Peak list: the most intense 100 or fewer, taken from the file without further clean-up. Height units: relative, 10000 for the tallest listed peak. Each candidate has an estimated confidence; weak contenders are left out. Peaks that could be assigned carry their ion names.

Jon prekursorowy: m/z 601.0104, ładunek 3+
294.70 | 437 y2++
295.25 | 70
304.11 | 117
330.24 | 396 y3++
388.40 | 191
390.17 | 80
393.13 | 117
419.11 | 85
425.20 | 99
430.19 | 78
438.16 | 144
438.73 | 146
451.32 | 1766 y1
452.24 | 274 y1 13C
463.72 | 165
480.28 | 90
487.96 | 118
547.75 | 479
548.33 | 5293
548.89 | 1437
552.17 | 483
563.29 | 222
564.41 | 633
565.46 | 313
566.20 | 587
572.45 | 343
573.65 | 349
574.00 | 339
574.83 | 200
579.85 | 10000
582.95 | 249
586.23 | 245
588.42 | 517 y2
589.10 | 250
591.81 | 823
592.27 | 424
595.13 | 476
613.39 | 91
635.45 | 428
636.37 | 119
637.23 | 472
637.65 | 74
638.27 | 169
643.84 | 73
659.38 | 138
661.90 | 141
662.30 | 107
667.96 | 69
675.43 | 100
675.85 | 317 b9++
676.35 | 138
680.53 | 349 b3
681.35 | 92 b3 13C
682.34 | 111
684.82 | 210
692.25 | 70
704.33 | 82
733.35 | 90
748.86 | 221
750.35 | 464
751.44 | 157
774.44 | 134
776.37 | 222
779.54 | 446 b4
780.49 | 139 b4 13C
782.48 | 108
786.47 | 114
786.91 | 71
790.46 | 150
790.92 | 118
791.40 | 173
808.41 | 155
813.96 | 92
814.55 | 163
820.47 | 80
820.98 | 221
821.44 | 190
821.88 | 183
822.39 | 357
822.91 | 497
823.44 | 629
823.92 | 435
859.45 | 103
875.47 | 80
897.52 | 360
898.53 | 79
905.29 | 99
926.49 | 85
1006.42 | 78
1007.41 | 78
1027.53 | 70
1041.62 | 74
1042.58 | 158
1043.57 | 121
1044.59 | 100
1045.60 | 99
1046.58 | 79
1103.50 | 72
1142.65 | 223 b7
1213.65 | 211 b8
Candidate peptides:
  [TMTpro]-YLVVM[Oxidation]TDAHK[TMTpro] (0.90)
Modifications: a TMTpro tag on the N-terminus, oxidation on M5 and a TMTpro tag on K10
Error: -0.4 ppm
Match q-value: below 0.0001
Protein: Lipoprotein (KY5_1924c, A0A291Q5Q7)
Residues: 300-309
Precursor neutral mass: 1800.009 Da
Order taken from the database: Y1-V3, M5-D7

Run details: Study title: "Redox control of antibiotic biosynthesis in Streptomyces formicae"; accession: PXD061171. The sample is from Streptomyces formicae. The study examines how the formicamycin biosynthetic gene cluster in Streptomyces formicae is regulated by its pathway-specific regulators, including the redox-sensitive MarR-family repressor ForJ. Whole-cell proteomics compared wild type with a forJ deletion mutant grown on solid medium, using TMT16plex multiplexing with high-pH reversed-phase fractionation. The protease here was trypsin. MS2 spectra: CID, acquired on Orbitrap Eclipse. MS2 resolution: low (0.5 m/z tolerance).